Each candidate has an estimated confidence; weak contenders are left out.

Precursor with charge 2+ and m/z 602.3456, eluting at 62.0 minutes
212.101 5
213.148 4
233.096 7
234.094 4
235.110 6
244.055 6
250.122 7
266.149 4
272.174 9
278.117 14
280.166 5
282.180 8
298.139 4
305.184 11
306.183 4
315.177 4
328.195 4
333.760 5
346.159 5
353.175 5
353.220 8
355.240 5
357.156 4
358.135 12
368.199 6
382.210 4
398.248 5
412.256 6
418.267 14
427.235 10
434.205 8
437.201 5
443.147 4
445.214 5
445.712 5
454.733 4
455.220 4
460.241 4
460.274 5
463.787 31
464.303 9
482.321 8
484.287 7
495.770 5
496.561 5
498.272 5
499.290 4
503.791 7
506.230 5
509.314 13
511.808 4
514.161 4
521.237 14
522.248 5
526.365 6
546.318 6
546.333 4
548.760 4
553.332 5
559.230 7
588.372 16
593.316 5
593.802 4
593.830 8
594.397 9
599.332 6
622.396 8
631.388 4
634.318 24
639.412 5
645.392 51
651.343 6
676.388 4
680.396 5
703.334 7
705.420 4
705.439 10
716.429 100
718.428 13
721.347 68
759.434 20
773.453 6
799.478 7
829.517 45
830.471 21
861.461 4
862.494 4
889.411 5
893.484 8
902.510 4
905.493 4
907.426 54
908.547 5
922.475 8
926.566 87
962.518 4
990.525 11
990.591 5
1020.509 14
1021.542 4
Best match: YNPLAGGLLTGK
Match confidence: 0.99
PTMs: none | Chemical formula: C55H90N14O16 | Mass error: +8.9 ppm | Intensity explained: 39% | Cleavages seen: 7 of 11 | Order taken from the database: Y1-N2, G7-L8, T10-K12
Fragment matches: 250.122 (a2+) | 278.117 (b2+) | 282.180 (int(PLA)) | 305.184 (y3+) | 357.156 (b3-H2O+) | 358.135 (b3-NH3+) | 418.267 (y4+) | 463.787 (y10++) | 511.808 (y11-H2O++) | 588.372 (y6+) | 593.830 (prec-NH3++) | 645.392 (y7+) | 716.429 (y8+) | 829.517 (y9+) | 908.547 (y10-H2O+) | 926.566 (y10+)

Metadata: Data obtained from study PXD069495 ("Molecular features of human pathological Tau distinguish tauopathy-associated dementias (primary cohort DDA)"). Source species: Homo sapiens. Conditions of this sample: material: cerebral cortex; clinical group: Alzheimer disease; extract: sarkosyl-insoluble fraction. Enzymatic digestion was performed using trypsin. What were the spectra measured on? timsTOF Pro.